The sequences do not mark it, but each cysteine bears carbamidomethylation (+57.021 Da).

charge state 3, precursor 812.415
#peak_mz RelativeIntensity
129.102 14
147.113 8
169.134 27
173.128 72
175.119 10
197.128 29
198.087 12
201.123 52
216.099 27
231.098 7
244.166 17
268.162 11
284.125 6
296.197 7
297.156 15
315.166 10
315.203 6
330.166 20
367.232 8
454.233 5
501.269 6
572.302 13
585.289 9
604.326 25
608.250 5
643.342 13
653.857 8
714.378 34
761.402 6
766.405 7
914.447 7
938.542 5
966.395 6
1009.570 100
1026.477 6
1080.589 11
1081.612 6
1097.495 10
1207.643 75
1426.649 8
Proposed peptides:
  TVEPTKEEPNTEAPVVAAAEQPK	99%
PTMs: none; Molecular formula: C105H171N27O39; Calculated mass: 2434.2227 Da; Matched intensity: 68%; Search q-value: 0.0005; Precursor neutral mass: 2434.223 Da; Residues whose order the peaks leave open: T1-V2, P4-E8, P9-A13, P14-V16, E20-Q21
Marked peaks:
* 147.113 = y1
* 244.166 = y2
* 501.269 = y4
* 572.302 = y5
* 643.342 = y6
* 714.378 = y7
* 1009.570 = y10
* 761.402 = y15++
* 201.123 = b2
* 330.166 = b3
* 914.447 = b8
* 129.102 = y1-H2O
* 173.128 = a2
* 169.134 = int(PV-CO)
* 197.128 = int(PV)
* 198.087 = int(NT-H2O)
* 216.099 = int(NT)
* 231.098 = int(TE)
* 296.197 = int(PVV)
* 367.232 = int(APVV)
* 585.289 = int(PTKEE)

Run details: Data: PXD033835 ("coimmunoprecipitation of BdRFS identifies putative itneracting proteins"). Derived from Brachypodium distachyon. Experimental condition: material: leaf; health: healthy; extract: co-immunoprecipitation eluate, in-gel trypsin digest. Digest: trypsin. The instrument in this experiment was Q Exactive HF. Fragments with a clear isotope pattern were recalculated as singly charged ions.